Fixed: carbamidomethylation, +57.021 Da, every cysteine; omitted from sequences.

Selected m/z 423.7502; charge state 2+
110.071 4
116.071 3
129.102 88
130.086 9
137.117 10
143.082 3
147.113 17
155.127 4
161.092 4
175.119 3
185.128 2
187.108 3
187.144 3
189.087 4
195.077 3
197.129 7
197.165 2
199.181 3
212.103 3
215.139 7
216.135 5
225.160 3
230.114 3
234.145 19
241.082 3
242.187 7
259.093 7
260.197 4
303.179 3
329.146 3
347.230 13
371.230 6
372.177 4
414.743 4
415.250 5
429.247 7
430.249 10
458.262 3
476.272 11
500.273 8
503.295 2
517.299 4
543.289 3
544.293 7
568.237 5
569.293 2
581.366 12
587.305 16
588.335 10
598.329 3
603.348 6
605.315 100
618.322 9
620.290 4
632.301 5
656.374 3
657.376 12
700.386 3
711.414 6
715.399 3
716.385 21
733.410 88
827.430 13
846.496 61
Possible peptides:
* LKEEISK | very likely, 90%
Molecular formula: C37H67N9O13; Precursor error: +0.0 ppm; Cleavages seen: 6 of 6; Measured neutral mass: 845.486 Da
Fragment annotation:
* 129.102 = y1-H2O
* 130.086 = y1-NH3
* 147.113 = y1
* 216.135 = y2-H2O
* 225.160 = b2-NH3
* 234.145 = y2
* 241.082 = internal EE-H2O
* 242.187 = b2
* 259.093 = internal EE
* 347.230 = y3
* 371.230 = b3
* 372.177 = internal EEI
* 414.743 = prec-H2O²⁺
* 458.262 = y4-H2O
* 476.272 = y4
* 500.273 = b4
* 587.305 = y5-H2O
* 605.315 = y5
* 700.386 = b6
* 715.399 = y6-H2O
* 716.385 = y6-NH3
* 733.410 = y6
* 846.496 = prec

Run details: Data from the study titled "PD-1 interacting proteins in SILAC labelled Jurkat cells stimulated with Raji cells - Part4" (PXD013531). Biological source: Homo sapiens. Conditions of this sample: strain: Jurkat T cells with heavy-labelled Raji B cells; material: PD-1-OST affinity-purified complexes from cell lysate; extract: Strep-Tactin affinity purification. The peptides come from proteins digested with trypsin. Recorded on Orbitrap Fusion Lumos. These are deconvoluted peaks, so an ion of higher charge, the precursor included, can appear at its 1+ m/z.